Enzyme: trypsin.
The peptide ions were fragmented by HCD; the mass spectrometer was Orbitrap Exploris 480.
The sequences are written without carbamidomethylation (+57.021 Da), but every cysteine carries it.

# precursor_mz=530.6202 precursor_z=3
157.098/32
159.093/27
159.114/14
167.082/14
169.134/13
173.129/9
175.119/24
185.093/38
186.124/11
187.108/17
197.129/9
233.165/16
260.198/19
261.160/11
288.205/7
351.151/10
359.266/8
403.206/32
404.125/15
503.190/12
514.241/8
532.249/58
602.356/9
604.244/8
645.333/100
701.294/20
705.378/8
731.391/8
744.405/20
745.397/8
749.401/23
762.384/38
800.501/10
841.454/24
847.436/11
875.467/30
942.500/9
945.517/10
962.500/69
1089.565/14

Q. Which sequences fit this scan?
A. VSWKFTPVLENNR
Confidence in the match: 99%

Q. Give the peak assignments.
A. 159.093 [Imm-W] | 159.114 [a2] | 169.134 [internal PV-CO] | 175.119 [y1] | 187.108 [b2] | 197.129 [internal PV] | 403.206 [y3] | 514.241 [y4-H2O] | 532.249 [y4] | 645.333 [y5] | 731.391 [b6-H2O] | 744.405 [y6] | 749.401 [b6] | 841.454 [y7] | 942.500 [y8] | 945.517 [b8] | 1089.565 [y9]